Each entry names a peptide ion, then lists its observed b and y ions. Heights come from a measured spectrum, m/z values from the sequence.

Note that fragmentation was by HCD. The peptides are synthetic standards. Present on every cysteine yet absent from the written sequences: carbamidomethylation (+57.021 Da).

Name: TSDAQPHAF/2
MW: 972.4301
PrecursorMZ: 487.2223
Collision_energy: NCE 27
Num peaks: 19
166.086 30 y1
189.087 559 b2
236.121 20 y4^2
237.123 40 y2
304.114 220 b3
335.669 10 y6^2
369.164 30 b7^2
374.182 150 y3
375.151 130 b4
393.182 20 y7^2
404.683 30 b8^2
436.698 60 y8^2
471.235 999 y4
503.210 80 b5
599.294 120 y5
670.331 330 y6
737.321 20 b7
785.358 969 y7
872.390 330 y8

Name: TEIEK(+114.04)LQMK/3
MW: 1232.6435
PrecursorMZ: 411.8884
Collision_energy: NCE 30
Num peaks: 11
147.113 529 y1
231.098 999 b2
278.153 490 y2
344.182 90 b3
406.212 320 y3
473.224 50 b4
502.284 120 y7^2
519.296 609 y4
544.276 60 b8^2
761.434 300 y5
890.476 360 y6

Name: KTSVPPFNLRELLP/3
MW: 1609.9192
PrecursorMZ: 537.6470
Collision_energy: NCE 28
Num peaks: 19
116.071 889 y1
229.155 60 y2
230.150 20 b2
257.155 20 b5^2
305.682 20 b6^2
416.250 140 b4
436.237 20 b8^2
513.303 50 b5
598.345 20 y10^2
627.382 10 y5
635.351 150 b11^2
647.880 20 y11^2
691.396 10 y12^2
691.893 480 b12^2
748.435 999 b13^2
757.424 10 b7
854.509 40 y7
871.467 10 b8
984.551 20 b9

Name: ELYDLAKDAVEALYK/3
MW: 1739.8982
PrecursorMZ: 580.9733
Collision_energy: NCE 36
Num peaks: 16
147.113 450 y1
243.134 170 b2
310.176 999 y2
423.260 240 y3
494.297 340 y4
518.787 230 y9^2
554.306 150 y10^2
610.848 140 y11^2
623.340 529 y5
668.361 200 y12^2
722.408 210 y6
749.893 90 y13^2
793.445 230 y7
908.472 569 y8
1036.567 170 y9
1107.604 110 y10

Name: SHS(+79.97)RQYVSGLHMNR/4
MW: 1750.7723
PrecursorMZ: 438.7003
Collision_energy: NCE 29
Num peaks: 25
175.119 150 y1
225.098 370 b2
272.138 60 y7^3
279.134 619 y4^2
289.162 200 y2
335.676 30 y5^2
338.632 30 b5^2
364.187 60 y6^2
402.201 20 y10^3
407.703 390 y7^2
420.202 999 y3
444.866 20 b11^3
454.235 80 y11^3
457.237 130 y8^2
469.698 40 b7^2
509.901 50 y12^3
538.769 40 y9^2
541.724 90 b9^2
557.261 410 y4
598.266 50 b10^2
670.345 30 y5
727.367 60 y6
814.399 140 y7
839.320 20 b6
913.467 30 y8

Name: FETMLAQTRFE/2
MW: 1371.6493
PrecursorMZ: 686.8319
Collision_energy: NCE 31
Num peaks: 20
148.060 70 y1
277.118 559 b2
295.129 90 y2
378.166 430 b3
432.732 20 y7^2
451.230 100 y3
498.253 10 y8^2
509.206 50 b4
539.771 50 b9^2
552.278 240 y4
613.305 10 b10^2
622.291 30 b5
680.336 420 y5
693.328 10 b6
751.373 999 y6
864.457 669 y7
995.498 310 y8
1078.535 60 b9
1096.546 559 y9
1225.588 40 y10